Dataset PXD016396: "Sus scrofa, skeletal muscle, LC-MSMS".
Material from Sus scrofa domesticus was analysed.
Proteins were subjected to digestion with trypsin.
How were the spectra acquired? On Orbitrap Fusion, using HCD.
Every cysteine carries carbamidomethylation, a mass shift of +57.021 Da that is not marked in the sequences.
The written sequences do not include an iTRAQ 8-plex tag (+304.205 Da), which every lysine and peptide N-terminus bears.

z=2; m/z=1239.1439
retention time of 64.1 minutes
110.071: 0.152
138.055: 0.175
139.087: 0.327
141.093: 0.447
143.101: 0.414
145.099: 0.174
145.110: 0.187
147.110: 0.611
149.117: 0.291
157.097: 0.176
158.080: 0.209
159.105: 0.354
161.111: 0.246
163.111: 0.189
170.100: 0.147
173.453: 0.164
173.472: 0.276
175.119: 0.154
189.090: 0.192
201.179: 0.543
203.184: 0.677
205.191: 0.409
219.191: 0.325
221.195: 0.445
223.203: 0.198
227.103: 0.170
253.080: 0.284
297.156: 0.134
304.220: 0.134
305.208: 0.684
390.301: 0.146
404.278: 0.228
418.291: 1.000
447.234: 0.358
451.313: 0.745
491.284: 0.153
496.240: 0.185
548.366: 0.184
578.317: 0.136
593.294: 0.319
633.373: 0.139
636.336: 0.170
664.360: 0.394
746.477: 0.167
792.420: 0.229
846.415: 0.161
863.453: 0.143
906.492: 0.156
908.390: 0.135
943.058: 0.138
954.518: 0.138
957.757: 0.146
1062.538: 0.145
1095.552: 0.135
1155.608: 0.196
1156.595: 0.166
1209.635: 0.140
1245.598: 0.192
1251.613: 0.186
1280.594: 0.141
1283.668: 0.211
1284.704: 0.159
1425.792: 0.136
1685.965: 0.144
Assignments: 175.119 [y(1) +R], 447.234 [y(5)], 846.415 [y(9)], 1155.608 [y(12) +PVI], 578.317 [y(12)(2+)], 1283.668 [y(14) +GA], 418.291 [b(1) +I], 664.360 [b(3) +MD], 792.420 [b(4) +Q], 863.453 [b(5) +A], 1095.552 [b(7) +MT], 1251.613 [b(9) +VG], 1209.635 [y(13)-17], 390.301 [a(1)]
Suggested sequence: IMDQAMTVGAPVIGLNDSGGAR
Confidence: confident
Modified residues: only the fixed ones; Chemical formula: C97[13C]7H177N30[15N]O34S2; Calculated monoisotopic mass: 2476.2721 Da; Mass error: +0.5 ppm; Matched intensity: 22%; Bonds covered: 11 of 21; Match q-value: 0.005; Neutral mass: 2476.273 Da